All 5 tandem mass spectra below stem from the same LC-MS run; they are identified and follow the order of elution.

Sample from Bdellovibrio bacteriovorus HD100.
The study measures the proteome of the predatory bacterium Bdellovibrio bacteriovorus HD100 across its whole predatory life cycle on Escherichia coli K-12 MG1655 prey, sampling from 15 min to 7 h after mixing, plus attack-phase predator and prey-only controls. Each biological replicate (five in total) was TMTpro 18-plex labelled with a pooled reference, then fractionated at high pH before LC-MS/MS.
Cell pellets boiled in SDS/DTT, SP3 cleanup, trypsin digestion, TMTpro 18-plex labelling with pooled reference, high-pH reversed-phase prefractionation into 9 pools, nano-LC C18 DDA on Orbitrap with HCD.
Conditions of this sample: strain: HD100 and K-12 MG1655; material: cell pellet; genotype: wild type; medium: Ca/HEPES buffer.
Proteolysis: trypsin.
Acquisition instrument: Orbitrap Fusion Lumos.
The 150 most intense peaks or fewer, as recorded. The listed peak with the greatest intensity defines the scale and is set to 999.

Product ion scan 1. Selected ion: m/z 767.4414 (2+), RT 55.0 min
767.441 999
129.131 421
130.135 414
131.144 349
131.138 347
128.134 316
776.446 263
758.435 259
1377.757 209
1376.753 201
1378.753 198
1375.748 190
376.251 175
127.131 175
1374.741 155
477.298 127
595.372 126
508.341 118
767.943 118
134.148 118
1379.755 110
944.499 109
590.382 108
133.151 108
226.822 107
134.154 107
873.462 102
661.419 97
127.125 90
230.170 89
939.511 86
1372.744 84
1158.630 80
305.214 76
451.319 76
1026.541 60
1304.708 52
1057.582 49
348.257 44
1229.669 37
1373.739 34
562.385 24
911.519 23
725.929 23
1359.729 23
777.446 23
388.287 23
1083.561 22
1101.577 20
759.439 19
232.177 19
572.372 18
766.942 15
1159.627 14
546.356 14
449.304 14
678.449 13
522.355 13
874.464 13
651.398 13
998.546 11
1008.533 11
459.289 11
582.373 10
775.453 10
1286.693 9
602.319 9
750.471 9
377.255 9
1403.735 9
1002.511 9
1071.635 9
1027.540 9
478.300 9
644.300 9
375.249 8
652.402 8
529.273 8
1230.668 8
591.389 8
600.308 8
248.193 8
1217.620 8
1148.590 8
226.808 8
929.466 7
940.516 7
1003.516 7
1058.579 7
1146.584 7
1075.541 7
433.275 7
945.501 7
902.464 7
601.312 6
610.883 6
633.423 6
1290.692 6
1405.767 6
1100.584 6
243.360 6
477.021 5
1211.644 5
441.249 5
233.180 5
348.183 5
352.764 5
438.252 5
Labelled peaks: 451.319 (y1 +K(tmtpro)) | 508.341 (y2 +G) | 595.372 (y3 +S) | 758.435 (y4 +Y) | 873.462 (y5 +D) | 944.499 (y6 +A) | 1057.582 (y7 +L) | 1158.630 (y8 +T) | 376.251 (b1 +(tmtpro)-A) | 477.298 (b2 +T) | 590.382 (b3 +L) | 661.419 (b4 +A) | 776.446 (b5 +D) | 939.511 (b6 +Y) | 1026.541 (b7 +S) | 1083.561 (b8 +G) | 459.289 (b2-H2O) | 572.372 (b3-H2O) | 1008.533 (b7-H2O) | 348.257 (a1) | 449.304 (a2) | 562.385 (a3) | 633.423 (a4) | 911.519 (a6) | 998.546 (a7) | 767.441 (precursor^2) | 305.214 (intact tag) | 127.125 (reporter) | 127.131 (reporter) | 128.134 (reporter) | 129.131 (reporter) | 130.135 (reporter) | 131.138 (reporter) | 131.144 (reporter) | 133.151 (reporter) | 134.148 (reporter) | 134.154 (reporter) | 377.255 (b1 M+1) | 478.300 (b2 M+1) | 591.389 (b3 M+1) | 759.439 (y4 M+1) | 767.943 (precursor^2 M+1) | 777.446 (b5 M+1) | 874.464 (y5 M+1) | 940.516 (b6 M+1) | 945.501 (y6 M+1) | 1027.540 (b7 M+1) | 1058.579 (y7 M+1) | 1159.627 (y8 M+1)
Top candidate: (tmtpro)-ATLADYSGK(tmtpro)
Est. probability: 99%

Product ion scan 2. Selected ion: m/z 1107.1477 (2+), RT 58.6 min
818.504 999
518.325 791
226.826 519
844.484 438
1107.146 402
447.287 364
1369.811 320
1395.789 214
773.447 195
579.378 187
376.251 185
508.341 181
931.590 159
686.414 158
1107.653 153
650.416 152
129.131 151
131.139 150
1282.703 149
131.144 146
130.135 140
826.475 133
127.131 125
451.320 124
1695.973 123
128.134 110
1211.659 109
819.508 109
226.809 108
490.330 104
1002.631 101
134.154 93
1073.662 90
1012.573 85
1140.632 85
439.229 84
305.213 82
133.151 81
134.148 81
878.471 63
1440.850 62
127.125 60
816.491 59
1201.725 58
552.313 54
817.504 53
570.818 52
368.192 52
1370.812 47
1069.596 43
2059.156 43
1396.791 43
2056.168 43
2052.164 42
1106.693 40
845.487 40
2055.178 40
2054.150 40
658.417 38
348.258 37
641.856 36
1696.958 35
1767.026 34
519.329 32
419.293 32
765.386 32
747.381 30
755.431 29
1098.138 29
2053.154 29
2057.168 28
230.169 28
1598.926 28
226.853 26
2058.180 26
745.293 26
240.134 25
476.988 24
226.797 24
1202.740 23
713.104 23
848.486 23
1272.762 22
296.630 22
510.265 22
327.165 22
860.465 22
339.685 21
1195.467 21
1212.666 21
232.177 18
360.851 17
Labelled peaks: 451.320 (y1 +K(tmtpro)) | 508.341 (y2 +G) | 579.378 (y3 +A) | 650.416 (y4 +A) | 818.504 (y6 +PA) | 931.590 (y7 +L) | 1002.631 (y8 +A) | 1073.662 (y9 +A) | 1201.725 (y11 +GA) | 1272.762 (y12 +A) | 1369.811 (y13 +P) | 1440.850 (y14 +A) | 1598.926 (y16 +AS) | 1695.973 (y17 +P) | 848.486 (y17^2) | 376.251 (b1 +(tmtpro)-A) | 447.287 (b2 +A) | 518.325 (b3 +A) | 686.414 (b5 +PA) | 773.447 (b6 +S) | 844.484 (b7 +A) | 1012.573 (b9 +PA) | 1069.596 (b10 +G) | 1140.632 (b11 +A) | 1211.659 (b12 +A) | 1282.703 (b13 +A) | 1395.789 (b14 +L) | 755.431 (b6-H2O) | 826.475 (b7-H2O) | 348.258 (a1) | 419.293 (a2) | 490.330 (a3) | 658.417 (a5) | 816.491 (a7) | 1098.138 (precursor-H2O^2) | 1107.146 (precursor^2) | 240.134 (internal AAP) | 327.165 (internal APAS) | 368.192 (internal PAGAA) | 439.229 (internal PAGAAA) | 305.213 (intact tag) | 127.125 (reporter) | 127.131 (reporter) | 128.134 (reporter) | 129.131 (reporter) | 130.135 (reporter) | 131.139 (reporter) | 131.144 (reporter) | 133.151 (reporter) | 134.148 (reporter) | 134.154 (reporter) | 519.329 (b3 M+1) | 819.508 (y6 M+1) | 845.487 (b7 M+1) | 1107.653 (precursor^2 M+1) | 1212.666 (b12 M+1) | 1370.812 (y13 M+1) | 1396.791 (b14 M+1)
Top candidate: (tmtpro)-AAAPASAPAGAAALPAAAGK(tmtpro)
Est. probability: 99%

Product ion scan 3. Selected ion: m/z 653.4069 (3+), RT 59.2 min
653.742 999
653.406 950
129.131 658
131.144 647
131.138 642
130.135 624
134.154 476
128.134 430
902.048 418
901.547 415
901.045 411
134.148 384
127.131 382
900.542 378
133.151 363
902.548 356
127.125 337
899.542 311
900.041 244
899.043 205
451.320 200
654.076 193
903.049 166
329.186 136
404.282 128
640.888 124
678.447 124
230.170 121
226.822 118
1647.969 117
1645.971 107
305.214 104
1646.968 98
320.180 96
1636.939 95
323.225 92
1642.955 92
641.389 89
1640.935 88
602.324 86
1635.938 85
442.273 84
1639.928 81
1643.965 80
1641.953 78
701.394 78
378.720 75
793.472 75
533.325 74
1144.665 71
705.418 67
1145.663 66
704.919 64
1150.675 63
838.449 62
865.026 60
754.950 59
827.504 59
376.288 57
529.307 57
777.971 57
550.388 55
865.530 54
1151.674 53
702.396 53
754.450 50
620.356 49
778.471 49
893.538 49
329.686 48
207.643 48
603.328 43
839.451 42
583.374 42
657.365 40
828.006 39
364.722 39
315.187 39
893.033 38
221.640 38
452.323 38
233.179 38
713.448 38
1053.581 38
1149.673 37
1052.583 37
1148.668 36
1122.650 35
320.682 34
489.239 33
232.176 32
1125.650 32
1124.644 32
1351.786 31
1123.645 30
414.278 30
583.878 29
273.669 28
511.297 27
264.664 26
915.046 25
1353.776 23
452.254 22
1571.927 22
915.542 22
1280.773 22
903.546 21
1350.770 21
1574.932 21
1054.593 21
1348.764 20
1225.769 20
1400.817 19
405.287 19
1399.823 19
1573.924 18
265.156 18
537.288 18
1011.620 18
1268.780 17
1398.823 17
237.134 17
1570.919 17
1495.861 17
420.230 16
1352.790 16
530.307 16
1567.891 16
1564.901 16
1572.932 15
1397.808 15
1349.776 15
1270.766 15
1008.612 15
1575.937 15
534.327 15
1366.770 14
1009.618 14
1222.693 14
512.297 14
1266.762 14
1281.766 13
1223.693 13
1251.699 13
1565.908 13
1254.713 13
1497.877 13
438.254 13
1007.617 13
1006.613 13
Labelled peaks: 451.320 (y1 +K(tmtpro)) | 550.388 (y2 +V) | 678.447 (y3 +Q) | 793.472 (y4 +D) | 1225.769 (y5 +K(tmtpro)) | 713.448 (y7^2 +SL) | 777.971 (y8^2 +E) | 404.282 (b1 +(tmtpro)-V) | 533.325 (b2 +E) | 620.356 (b3 +S) | 583.374 (b5^2 +LK(tmtpro)) | 1280.773 (b6 +D) | 640.888 (b6^2) | 704.919 (b7^2 +Q) | 754.450 (b8^2 +V) | 376.288 (a1) | 653.406 (precursor^3) | 305.214 (intact tag) | 127.125 (reporter) | 127.131 (reporter) | 128.134 (reporter) | 129.131 (reporter) | 130.135 (reporter) | 131.138 (reporter) | 131.144 (reporter) | 133.151 (reporter) | 134.148 (reporter) | 134.154 (reporter) | 405.287 (b1 M+1) | 452.323 (y1 M+1) | 534.327 (b2 M+1) | 583.878 (b5^2 M+1) | 641.389 (b6^2 M+1) | 653.742 (precursor^3 M+1) | 654.076 (precursor^3 M+2) | 705.418 (b7^2 M+1) | 754.950 (b8^2 M+1) | 778.471 (y8^2 M+1) | 1281.766 (b6 M+1)
Top candidate: (tmtpro)-VESLK(tmtpro)DQVK(tmtpro)
Est. probability: 99%

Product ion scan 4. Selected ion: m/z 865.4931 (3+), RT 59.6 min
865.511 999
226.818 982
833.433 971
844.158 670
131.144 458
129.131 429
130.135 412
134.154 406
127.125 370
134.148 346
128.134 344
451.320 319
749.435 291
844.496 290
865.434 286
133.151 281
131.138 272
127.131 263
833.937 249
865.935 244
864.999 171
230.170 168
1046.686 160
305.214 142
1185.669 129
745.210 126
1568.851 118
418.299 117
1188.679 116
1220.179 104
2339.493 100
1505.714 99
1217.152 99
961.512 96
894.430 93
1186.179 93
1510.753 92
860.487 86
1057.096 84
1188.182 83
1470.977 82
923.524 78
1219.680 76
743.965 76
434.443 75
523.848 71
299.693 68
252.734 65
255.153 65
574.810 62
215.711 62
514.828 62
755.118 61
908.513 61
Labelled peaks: 451.320 (y1 +K(tmtpro)) | 1046.686 (y3 +YK(tmtpro)) | 523.848 (y3^2) | 743.965 (y7^2) | 923.524 (y10^2 +PDM(ox)) | 418.299 (b1 +(tmtpro)-I) | 749.435 (b4 +ETT) | 961.512 (b6 +PD) | 844.158 (precursor-CH4SO^3) | 305.214 (intact tag) | 127.125 (reporter) | 127.131 (reporter) | 128.134 (reporter) | 129.131 (reporter) | 130.135 (reporter) | 131.138 (reporter) | 131.144 (reporter) | 133.151 (reporter) | 134.148 (reporter) | 134.154 (reporter) | 844.496 (precursor-CH4SO^3 M+1)
Top candidate: (tmtpro)-IETTPDM(ox)VQNVYK(tmtpro)K(tmtpro)
Est. probability: 90%

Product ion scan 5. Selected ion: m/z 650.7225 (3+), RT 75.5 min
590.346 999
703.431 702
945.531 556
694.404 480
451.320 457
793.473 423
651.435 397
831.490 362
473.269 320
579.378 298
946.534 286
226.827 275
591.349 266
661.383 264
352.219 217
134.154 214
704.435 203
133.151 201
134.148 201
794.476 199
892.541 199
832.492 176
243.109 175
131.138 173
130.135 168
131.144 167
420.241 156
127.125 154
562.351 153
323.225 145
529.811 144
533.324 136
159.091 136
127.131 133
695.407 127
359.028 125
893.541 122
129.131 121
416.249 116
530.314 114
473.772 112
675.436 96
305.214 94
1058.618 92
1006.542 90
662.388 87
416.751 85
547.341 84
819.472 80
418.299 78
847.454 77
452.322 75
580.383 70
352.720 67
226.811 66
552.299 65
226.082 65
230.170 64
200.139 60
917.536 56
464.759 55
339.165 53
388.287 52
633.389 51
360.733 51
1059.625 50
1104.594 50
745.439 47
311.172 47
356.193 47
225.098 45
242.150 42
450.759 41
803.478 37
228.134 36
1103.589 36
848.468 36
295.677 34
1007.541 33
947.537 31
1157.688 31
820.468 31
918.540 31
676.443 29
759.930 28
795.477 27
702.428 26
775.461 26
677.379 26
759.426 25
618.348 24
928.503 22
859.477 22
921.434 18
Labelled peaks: 451.320 (y1 +K(tmtpro)) | 579.378 (y2 +Q) | 694.404 (y3 +D) | 793.473 (y4 +V) | 892.541 (y5 +V) | 420.241 (b1 +(tmtpro)-D) | 533.324 (b2 +L) | 590.346 (b3 +G) | 703.431 (b4 +L) | 831.490 (b5 +Q) | 945.531 (b6 +N) | 1058.618 (b7 +I) | 1157.688 (b8 +V) | 677.379 (y3-NH3) | 775.461 (y4-H2O) | 928.503 (b6-NH3) | 562.351 (a3) | 675.436 (a4) | 917.536 (a6) | 200.139 (internal NI-CO) | 228.134 (internal NI) | 242.150 (internal LQ) | 243.109 (internal QN) | 356.193 (internal LQN) | 305.214 (intact tag) | 127.125 (reporter) | 127.131 (reporter) | 129.131 (reporter) | 130.135 (reporter) | 131.138 (reporter) | 131.144 (reporter) | 133.151 (reporter) | 134.148 (reporter) | 134.154 (reporter) | 452.322 (y1 M+1) | 580.383 (y2 M+1) | 591.349 (b3 M+1) | 676.443 (a4 M+1) | 695.407 (y3 M+1) | 704.435 (b4 M+1) | 794.476 (y4 M+1) | 795.477 (y4 M+2) | 832.492 (b5 M+1) | 893.541 (y5 M+1) | 918.540 (a6 M+1) | 946.534 (b6 M+1) | 947.537 (b6 M+2) | 1059.625 (b7 M+1)
Top candidate: (tmtpro)-DLGLQNIVVDQK(tmtpro)
Est. probability: 99%